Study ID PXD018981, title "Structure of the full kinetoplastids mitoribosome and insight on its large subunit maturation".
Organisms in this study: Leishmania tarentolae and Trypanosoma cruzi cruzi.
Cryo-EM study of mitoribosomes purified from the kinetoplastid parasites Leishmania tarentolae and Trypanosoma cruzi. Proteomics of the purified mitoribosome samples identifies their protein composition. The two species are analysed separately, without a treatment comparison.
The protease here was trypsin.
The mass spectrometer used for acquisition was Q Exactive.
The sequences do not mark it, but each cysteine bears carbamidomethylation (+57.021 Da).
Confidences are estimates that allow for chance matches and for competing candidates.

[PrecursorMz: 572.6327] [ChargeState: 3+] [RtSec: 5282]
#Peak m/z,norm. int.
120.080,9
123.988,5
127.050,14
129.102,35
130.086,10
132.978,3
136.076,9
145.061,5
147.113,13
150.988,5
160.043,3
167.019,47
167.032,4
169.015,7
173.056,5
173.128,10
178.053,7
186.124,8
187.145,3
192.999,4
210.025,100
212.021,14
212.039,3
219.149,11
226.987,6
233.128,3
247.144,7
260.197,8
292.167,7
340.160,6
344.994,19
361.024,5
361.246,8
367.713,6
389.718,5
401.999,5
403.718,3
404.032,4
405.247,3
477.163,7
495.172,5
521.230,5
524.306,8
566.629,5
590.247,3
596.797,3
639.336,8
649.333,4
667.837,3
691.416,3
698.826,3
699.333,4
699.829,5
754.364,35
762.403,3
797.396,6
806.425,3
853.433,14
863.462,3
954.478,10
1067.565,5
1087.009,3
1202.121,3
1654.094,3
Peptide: GDGKYKITVN[Deamidated]DYTIK
P(correct): 99%
Modified residues: deamidation on N10
Formula: C77H122N18O26
Error: -0.9 ppm
Explained intensity: 35%
Cleavages seen: 11 of 14
Observed mass: 1714.876 Da
Annotation: 129.102 = y1-18; 130.086 = y1-17; 136.076 = imm(Y); 145.061 = a2; 147.113 = y1; 173.056 = b2; 260.197 = y2; 340.160 = b4-18; 361.246 = y3; 405.247 = internal YKI; 495.172 = internal N[Deamidated]DYT; 521.230 = b5; 524.306 = y4; 566.629 = precursor-18^3; 596.797 = b11^2; 639.336 = y5; 649.333 = b6; 754.364 = y6; 853.433 = y7; 863.462 = b8; 954.478 = y8; 1067.565 = y9